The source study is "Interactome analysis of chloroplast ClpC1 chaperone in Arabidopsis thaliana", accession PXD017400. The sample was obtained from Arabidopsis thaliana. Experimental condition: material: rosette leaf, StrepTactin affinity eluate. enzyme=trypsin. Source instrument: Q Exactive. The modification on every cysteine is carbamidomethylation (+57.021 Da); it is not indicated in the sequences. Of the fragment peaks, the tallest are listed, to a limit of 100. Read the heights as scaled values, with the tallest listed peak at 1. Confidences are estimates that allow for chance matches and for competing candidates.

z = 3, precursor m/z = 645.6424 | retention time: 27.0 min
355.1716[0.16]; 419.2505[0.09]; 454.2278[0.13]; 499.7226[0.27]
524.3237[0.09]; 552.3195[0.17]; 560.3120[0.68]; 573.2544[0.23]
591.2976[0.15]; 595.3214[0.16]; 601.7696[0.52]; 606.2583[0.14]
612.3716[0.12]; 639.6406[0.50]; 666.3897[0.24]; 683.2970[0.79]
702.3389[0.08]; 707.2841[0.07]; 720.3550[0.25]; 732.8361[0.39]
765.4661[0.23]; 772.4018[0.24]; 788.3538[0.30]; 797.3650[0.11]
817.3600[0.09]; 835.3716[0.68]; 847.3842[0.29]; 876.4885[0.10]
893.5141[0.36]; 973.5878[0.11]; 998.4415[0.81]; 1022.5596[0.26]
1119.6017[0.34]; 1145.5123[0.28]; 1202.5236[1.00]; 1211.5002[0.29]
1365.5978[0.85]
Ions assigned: 454.2278 is b4-17 | 499.7226 is y7(2+) | 552.3195 is b5-18 | 573.2544 is y8(2+) | 591.2976 is y4 | 601.7696 is y9(2+) | 639.6406 is parent-18(3+) | 683.2970 is y10(2+) | 702.3389 is y5-18 | 720.3550 is y5 | 732.8361 is y11(2+) | 772.4018 is b7-18 | 788.3538 is y12-17(2+) | 817.3600 is y6-18 | 835.3716 is y6 | 847.3842 is y13(2+) | 998.4415 is y7 | 1145.5123 is y8 | 1202.5236 is y9 | 1365.5978 is y10
Possible peptides:
1. QLTQVYGFYDECQRK (99%)
Cleavages seen: 9 of 14 | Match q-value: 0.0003 | Measured neutral mass: 1933.905 Da | Order not fixed by the main ion series: Q1-L2, T3-Q4, C12-K15